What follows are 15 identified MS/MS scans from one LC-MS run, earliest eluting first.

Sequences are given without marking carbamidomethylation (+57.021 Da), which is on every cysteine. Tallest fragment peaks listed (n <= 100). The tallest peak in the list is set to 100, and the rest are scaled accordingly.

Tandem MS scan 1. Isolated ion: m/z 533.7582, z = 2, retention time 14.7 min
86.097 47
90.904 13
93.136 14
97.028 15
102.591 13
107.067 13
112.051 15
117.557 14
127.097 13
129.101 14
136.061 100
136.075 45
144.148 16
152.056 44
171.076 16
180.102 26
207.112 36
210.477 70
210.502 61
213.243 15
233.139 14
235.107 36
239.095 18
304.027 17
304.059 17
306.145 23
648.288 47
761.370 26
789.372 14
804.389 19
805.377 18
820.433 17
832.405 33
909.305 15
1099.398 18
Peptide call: YAAICQANR
Confidence: probable, 90%
Matched intensity: 31%; Backbone bonds with an ion: 3 of 8; Precursor neutral mass: 1065.502 Da; Order not shown by the fragments: Y1-A2, C5-R9
Ion assignments: 86.097: L/I immonium, 136.075: Y immonium, 207.112: a2, 235.107: b2, 306.145: b3, 648.288: y5, 761.370: y6, 832.405: y7

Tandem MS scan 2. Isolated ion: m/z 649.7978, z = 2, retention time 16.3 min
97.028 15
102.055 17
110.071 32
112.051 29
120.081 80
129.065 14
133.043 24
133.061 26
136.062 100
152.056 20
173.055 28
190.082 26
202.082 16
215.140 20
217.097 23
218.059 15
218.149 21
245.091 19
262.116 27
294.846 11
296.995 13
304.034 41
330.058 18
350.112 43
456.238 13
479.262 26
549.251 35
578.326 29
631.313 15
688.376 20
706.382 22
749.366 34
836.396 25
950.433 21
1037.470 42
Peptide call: FNSNSSISEDAK
Confidence: secure, 99%
Matched intensity: 33%; Backbone bonds with an ion: 6 of 11; From protein: Eukaryotic porin, putative (TGME49_218280, A0A125YIH2); Precursor neutral mass: 1297.581 Da; Order not shown by the fragments: F1-N2, S6-I7, S8-D10, A11-K12
Ion assignments: 102.055: E immonium, 120.081: F immonium, 218.149: y2, 245.091: b2-17, 262.116: b2, 549.251: y5, 749.366: y7, 836.396: y8, 950.433: y9, 1037.470: y10

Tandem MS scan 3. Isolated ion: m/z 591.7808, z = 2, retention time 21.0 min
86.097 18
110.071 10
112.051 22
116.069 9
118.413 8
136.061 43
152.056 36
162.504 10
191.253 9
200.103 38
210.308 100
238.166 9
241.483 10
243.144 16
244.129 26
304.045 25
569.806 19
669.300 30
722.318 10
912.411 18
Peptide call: AGAAPEFHASPQ
Confidence: probable, 90%
Matched intensity: 26%; Backbone bonds with an ion: 3 of 11; From protein: MORN repeat-containing protein (TGME49_313290, A0A125YL40); Precursor neutral mass: 1181.547 Da; Order not shown by the fragments: A1-A3, P5-S10, P11-Q12
Ion assignments: 110.071: H immonium, 200.103: b3, 244.129: y2, 669.300: y6-17, 912.411: y8

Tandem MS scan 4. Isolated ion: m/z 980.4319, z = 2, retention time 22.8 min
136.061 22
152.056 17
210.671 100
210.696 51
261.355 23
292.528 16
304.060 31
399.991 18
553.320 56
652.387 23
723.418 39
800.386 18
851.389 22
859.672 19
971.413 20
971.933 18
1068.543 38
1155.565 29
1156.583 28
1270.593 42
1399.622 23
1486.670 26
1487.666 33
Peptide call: EESQSEDSSEEAVQHLR
Confidence: secure, 99%
Matched intensity: 52%; Backbone bonds with an ion: 9 of 16; From protein: Uncharacterized protein (TGME49_244280, S8GFD1); Precursor neutral mass: 1958.849 Da; Order not shown by the fragments: S3-Q4, S9-E11, Q14-R17
Ion assignments: 553.320: y4, 652.387: y5, 723.418: y6, 851.389: y15^2+, 971.413: precursor-18^2+, 971.933: precursor-17^2+, 1068.543: y9, 1155.565: y10, 1270.593: y11, 1399.622: y12, 1486.670: y13, 1487.666: y13 13C

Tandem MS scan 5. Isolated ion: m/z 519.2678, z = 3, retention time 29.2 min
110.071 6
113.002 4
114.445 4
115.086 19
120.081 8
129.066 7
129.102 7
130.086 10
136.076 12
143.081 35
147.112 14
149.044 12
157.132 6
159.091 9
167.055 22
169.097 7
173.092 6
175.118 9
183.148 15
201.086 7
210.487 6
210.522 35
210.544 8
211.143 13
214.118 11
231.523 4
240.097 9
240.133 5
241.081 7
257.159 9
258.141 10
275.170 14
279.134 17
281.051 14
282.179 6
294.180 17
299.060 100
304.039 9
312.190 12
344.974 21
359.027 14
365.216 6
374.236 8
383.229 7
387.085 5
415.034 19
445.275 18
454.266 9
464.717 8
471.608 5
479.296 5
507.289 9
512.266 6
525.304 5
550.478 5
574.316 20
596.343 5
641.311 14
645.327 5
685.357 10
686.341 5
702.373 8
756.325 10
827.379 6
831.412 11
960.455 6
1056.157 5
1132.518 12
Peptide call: AAAPLTAEEQEAVQK
Confidence: secure, 99%
Matched intensity: 37%; Backbone bonds with an ion: 11 of 14; From protein: Heat shock protein 90, putative (TGME49_244560, A0A125YHZ8); Precursor neutral mass: 1554.782 Da; Order not shown by the fragments: P4-T6
Ion assignments: 115.086: a2, 129.102: y1-18, 130.086: y1-17, 143.081: b2, 147.112: y1, 214.118: b3, 240.133: int(AAP), 257.159: y2-18, 258.141: y2-17, 275.170: y2, 282.179: int(APL), 294.180: int(PLT-18), 312.190: int(PLT), 374.236: y3, 383.229: int(APLT), 445.275: y4, 507.289: b6-18, 512.266: int(PLTAE), 525.304: b6, 574.316: y5, 596.343: b7, 641.311: int(PLTAEE), 685.357: y6-17, 702.373: y6, 831.412: y7, 960.455: y8

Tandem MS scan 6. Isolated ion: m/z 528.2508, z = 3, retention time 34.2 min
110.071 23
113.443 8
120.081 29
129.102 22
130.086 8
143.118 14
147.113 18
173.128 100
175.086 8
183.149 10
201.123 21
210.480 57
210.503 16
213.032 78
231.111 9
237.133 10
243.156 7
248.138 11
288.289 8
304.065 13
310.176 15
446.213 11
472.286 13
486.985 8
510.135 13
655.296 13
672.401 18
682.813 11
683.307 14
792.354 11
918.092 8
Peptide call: SLQFTDVHSEEYK
Confidence: secure, 99%
Matched intensity: 51%; Backbone bonds with an ion: 6 of 12; From protein: Eukaryotic translation initiation factor 3 subunit C (TGME49_294620, S8GL66); Precursor neutral mass: 1581.731 Da; Order not shown by the fragments: S1-L2, Q3-D6, S9-E11
Ion assignments: 110.071: H immonium, 120.081: F immonium, 129.102: y1-18, 130.086: y1-17, 147.113: y1, 173.128: a2, 201.123: b2, 237.133: int(VH), 310.176: y2, 446.213: y7^2+, 655.296: y5, 682.813: y11-18^2+, 683.307: y11-17^2+, 792.354: y6

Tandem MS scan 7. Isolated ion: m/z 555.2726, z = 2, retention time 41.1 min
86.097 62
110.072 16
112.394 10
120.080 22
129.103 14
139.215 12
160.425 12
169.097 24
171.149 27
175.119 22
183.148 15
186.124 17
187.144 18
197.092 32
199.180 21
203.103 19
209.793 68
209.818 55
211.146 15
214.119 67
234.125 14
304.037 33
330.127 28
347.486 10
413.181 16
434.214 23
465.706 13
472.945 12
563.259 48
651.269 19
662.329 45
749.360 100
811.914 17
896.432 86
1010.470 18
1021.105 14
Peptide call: VNFSVEQMR
Confidence: secure, 99%
Matched intensity: 46%; Backbone bonds with an ion: 7 of 8; From protein: Translation elongation factor 2 family protein, putative (TGME49_205470, S8F5K7); Precursor neutral mass: 1108.531 Da; Order not shown by the fragments: Q7-M8
Ion assignments: 120.080: F immonium, 175.119: y1, 186.124: a2, 197.092: b2-17, 214.119: b2, 434.214: y3, 563.259: y4, 662.329: y5, 749.360: y6, 896.432: y7, 1010.470: y8

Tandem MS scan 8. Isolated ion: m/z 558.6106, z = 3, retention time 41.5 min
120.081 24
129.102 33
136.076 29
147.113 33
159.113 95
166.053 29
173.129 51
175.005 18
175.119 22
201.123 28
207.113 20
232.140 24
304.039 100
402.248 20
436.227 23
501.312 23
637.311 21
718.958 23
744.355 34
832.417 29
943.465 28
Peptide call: SVSQTDLTKYDNFR
Confidence: probable, 90%
Matched intensity: 40%; Backbone bonds with an ion: 5 of 13; From protein: Cell division protein CDC48CY (CDC48CY, A0A125YX45); Precursor neutral mass: 1672.810 Da; Order not shown by the fragments: S1-V2, S3-L7, K9-D11, N12-F13
Ion assignments: 120.081: F immonium, 136.076: Y immonium, 159.113: a2, 175.119: y1, 436.227: y3, 744.355: y12^2+, 832.417: b8, 943.465: y7

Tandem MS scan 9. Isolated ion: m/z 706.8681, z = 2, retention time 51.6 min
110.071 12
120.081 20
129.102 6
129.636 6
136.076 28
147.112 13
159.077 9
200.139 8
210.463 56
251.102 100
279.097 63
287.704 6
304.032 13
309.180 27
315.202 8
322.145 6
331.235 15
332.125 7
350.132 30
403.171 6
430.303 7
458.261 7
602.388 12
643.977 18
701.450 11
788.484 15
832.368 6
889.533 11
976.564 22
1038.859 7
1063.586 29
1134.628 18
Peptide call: DYASSTSVTAVLAK
Confidence: secure, 99%
Matched intensity: 68%; Backbone bonds with an ion: 10 of 13; From protein: Serine-threonine phosophatase 2C (PP2C) (TGME49_231850, A0A125YZ64); Precursor neutral mass: 1411.722 Da; Order not shown by the fragments: D1-Y2, T9-A10, L12-A13
Ion assignments: 129.102: y1-18, 136.076: Y immonium, 147.112: y1, 159.077: int(AS), 200.139: y2-18, 251.102: a2, 279.097: b2, 322.145: a3, 331.235: y3, 332.125: b3-18, 350.132: b3, 430.303: y4, 602.388: y6, 701.450: y7, 788.484: y8, 889.533: y9, 976.564: y10, 1063.586: y11, 1134.628: y12

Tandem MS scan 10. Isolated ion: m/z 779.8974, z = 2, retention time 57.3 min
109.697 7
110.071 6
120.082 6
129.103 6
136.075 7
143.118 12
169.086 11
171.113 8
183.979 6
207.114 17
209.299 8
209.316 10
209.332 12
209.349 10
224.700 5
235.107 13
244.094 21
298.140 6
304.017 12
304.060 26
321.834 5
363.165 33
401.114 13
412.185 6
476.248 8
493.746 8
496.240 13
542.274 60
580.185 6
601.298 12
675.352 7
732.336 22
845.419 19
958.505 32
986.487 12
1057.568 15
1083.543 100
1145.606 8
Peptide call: SFQLPPNAVEDSVR
Confidence: probable, 90%
Matched intensity: 47%; Backbone bonds with an ion: 5 of 13; Precursor neutral mass: 1557.780 Da; Order not shown by the fragments: S1-F2, P6-E10, D11-R14
Ion assignments: 120.082: F immonium, 143.118: int(AV-28), 171.113: int(AV), 207.114: a2, 235.107: b2, 363.165: b3, 476.248: b4, 493.746: y9^2+, 542.274: y10^2+, 986.487: y9, 1083.543: b10

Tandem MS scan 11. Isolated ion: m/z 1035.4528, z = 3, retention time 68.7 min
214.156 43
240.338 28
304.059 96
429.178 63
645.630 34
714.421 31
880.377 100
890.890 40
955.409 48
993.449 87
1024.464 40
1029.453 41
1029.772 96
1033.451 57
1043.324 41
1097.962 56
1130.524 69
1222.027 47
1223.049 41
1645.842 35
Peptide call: QLGM[+15.9949]SETFEGVEATGEEYHIEENFGER
Confidence: probable, 90%
Matched intensity: 72%; Backbone bonds with an ion: 8 of 26; From protein: Ribosomal protein RPL5 (RPL5, A0A125YYH8); Precursor neutral mass: 3103.337 Da; Order not shown by the fragments: Q1-E6, T7-F8, G10-V11, A13-Y18, E21-R27
Ion assignments: 214.156: a2, 429.178: b4-17, 880.377: y7, 890.890: y15^2+, 955.409: y16^2+, 993.449: y8, 1024.464: y18-18^2+, 1029.453: precursor-18^3+, 1029.772: precursor-17^3+, 1033.451: y18^2+, 1097.962: y19^2+, 1130.524: y9, 1222.027: y21^2+

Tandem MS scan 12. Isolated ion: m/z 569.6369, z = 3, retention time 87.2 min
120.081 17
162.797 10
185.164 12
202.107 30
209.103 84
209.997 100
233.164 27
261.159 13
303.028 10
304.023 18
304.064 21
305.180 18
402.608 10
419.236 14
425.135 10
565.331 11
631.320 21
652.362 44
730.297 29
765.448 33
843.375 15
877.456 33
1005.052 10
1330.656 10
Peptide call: SPAQSSGDLVLSFLGTK
Confidence: probable, 90%
Matched intensity: 28%; Backbone bonds with an ion: 6 of 16; From protein: FUSE-binding protein 2 / KH-type splicing regulatory protein (FUBP2, A0A125YI48); Precursor neutral mass: 1705.889 Da; Order not shown by the fragments: S1-D8, F13-L14, G15-K17
Ion assignments: 120.081: F immonium, 305.180: y3, 565.331: y5, 652.362: y6, 730.297: b8, 765.448: y7, 843.375: b9

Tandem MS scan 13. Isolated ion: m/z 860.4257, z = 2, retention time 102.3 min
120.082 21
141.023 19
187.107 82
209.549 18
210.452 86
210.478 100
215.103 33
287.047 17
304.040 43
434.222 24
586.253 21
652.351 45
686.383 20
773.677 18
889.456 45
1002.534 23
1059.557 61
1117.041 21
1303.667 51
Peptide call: DVSDPFGLDNLLSEAK
Confidence: probable, 90%
Matched intensity: 52%; Backbone bonds with an ion: 6 of 15; From protein: SKIP/SNW domain-containing protein (TGME49_233190, A0A125YK64); Precursor neutral mass: 1718.837 Da; Order not shown by the fragments: D1-V2, S3-D4, P5-F6, D9-L12, S13-K16
Ion assignments: 120.082: F immonium, 187.107: a2, 215.103: b2, 434.222: y4, 652.351: y12^2+, 889.456: y8, 1002.534: y9, 1059.557: y10, 1303.667: y12

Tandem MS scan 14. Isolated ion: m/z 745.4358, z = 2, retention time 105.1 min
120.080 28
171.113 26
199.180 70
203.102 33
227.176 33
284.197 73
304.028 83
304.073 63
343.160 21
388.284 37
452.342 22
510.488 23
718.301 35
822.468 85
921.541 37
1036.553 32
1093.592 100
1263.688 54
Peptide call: LLGLGDVGGLFSTLK
Confidence: probable, 90%
Matched intensity: 65%; Backbone bonds with an ion: 6 of 14; From protein: signal-recognition-particle GTPase (TGME49_313100, A0A125YIZ8); Precursor neutral mass: 1488.857 Da; Order not shown by the fragments: G8-K15
Ion assignments: 120.080: F immonium, 171.113: int(LG), 199.180: a2, 227.176: b2, 284.197: b3, 343.160: int(GLGD), 822.468: y8, 921.541: y9, 1036.553: y10, 1093.592: y11, 1263.688: y13

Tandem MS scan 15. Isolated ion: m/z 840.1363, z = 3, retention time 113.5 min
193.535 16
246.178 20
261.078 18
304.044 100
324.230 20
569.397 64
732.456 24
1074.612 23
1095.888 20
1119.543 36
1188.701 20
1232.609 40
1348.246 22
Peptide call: GVGEHIGGTPVDLVLNDLYPLIVK
Confidence: probable, 90%
Matched intensity: 49%; Backbone bonds with an ion: 6 of 23; From protein: Dense granule protein DG32 (TGME49_297880, A0A125YME4); Precursor neutral mass: 2517.387 Da; Order not shown by the fragments: G1-D12, V14-L15, N16-L18, P20-I22, V23-K24
Ion assignments: 246.178: y2, 569.397: y5, 732.456: y6, 1074.612: y9, 1119.543: b12, 1232.609: b13

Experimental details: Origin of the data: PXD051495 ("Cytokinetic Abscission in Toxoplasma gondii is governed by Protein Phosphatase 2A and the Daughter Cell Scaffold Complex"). Sample origin: Toxoplasma gondii. The study characterizes a predicted protein phosphatase 2A complex (PP2A-2) and Daughter Cell Scaffold proteins needed for cytokinetic abscission in Toxoplasma gondii tachyzoites. Co-immunoprecipitation of epitope-tagged PP2A-A2 (myc) and PP2A-C2 (Ty) from conditional knockdown strains, with the parental DiCre strain as control, was analysed by mass spectrometry to find interacting partners, in one biological replicate; the soluble input fraction was also analysed. Proteolysis: trypsin. Which instrument? Q Exactive HF.